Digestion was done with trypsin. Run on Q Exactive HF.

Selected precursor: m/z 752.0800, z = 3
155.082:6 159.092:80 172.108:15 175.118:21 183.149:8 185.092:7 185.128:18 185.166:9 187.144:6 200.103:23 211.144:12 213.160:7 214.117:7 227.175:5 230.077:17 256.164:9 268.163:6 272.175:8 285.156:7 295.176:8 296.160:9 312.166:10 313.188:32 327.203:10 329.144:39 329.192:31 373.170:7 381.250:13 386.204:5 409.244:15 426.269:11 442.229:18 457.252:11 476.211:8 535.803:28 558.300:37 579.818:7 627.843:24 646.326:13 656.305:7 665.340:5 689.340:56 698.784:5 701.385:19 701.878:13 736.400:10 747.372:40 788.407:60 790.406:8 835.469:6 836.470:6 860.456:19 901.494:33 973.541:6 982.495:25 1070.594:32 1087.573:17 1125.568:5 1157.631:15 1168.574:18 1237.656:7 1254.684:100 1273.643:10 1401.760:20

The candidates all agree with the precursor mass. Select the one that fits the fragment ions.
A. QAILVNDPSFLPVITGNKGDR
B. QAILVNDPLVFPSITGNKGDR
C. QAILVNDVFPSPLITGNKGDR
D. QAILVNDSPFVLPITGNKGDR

Choice C (QAILVNDVFPSPLITGNKGDR). Matching the b and y ions to the spectrum gives 7 for A, 7 for B, 15 for C and 9 for D.

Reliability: secure, 99%
Peak identities: 1254.684: y12, 747.372: y7, 329.144: internal VND, 313.188: b3, 1070.594: y10, 535.803: y10++, 627.843: y12++, 200.103: b2, 175.118: y1, 1401.760: y13, 860.456: y8, 701.385: y13++, 185.128: internal AI, 442.229: internal LVND, 230.077: internal ND, 172.108: a2, 1157.631: y11, 409.244: b4-NH3, 701.878: y13++ M+1, 646.326: y6, 211.144: internal PL, 457.252: y4-H2O, 426.269: b4, 736.400: b7-H2O, 327.203: internal LVN, 185.166: internal LV-CO, 296.160: b3-NH3, 183.149: internal PL-CO, 295.176: b3-H2O, 476.211: internal NDVF, 213.160: internal LV, 1237.656: y12-NH3, 214.117: internal VN, 185.092: internal PS, 973.541: y9, 836.470: b8-H2O M+1, 835.469: b8-H2O, 227.175: internal IL, 386.204: internal ITGN